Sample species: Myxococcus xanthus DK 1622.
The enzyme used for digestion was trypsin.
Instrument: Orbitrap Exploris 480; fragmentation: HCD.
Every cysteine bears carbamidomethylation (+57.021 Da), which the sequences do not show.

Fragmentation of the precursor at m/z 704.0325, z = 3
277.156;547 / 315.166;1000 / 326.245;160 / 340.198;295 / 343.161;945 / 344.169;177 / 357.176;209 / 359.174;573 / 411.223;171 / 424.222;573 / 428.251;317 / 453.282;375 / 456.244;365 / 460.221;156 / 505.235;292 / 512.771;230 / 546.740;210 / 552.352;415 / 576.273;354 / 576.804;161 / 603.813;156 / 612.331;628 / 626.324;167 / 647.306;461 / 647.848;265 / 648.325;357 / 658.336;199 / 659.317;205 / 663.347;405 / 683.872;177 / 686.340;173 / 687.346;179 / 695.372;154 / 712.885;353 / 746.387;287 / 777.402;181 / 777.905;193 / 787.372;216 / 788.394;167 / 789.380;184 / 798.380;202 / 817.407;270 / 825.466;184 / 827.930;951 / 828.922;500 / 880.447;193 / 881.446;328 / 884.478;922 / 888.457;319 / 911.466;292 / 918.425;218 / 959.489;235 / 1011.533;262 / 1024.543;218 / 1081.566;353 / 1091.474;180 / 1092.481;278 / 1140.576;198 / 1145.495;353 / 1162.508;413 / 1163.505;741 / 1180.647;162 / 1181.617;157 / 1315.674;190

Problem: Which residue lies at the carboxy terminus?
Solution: H, histidine.

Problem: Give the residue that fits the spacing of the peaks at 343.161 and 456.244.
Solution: Gap 113.083: leucine or isoleucine (L/I), residue mass 113.084.

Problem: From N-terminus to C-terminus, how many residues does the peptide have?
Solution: Peptide length = 20 residues.

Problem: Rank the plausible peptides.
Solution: AGDVITEVGKEADCIVLIAH
Confidence: 0.99

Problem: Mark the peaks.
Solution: {"340.198": "y3", "453.282": "y4", "552.352": "y5", "825.466": "y7", "1011.533": "y9", "1140.576": "y10", "663.347": "y12 2+", "712.885": "y13 2+", "777.402": "y14 2+", "827.930": "y15 2+", "884.478": "y16 2+", "343.161": "b4", "456.244": "b5", "686.340": "b7", "626.324": "y11-NH3 2+", "1081.566": "b11-H2O", "576.804": "b12-H2O 2+", "315.166": "a4", "428.251": "a5", "326.245": "internal IVL", "777.905": "y14 2+ iso1"}

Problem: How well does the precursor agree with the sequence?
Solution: Since the calculated m/z is 704.0331, the error works out to -0.9 ppm.

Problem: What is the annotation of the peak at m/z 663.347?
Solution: The peak at m/z 663.347 is y12 2+: the last 12 residues (GKEADCIVLIAH), charge 2+.

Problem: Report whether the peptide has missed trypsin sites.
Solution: The number of missed sites is 1: after K10.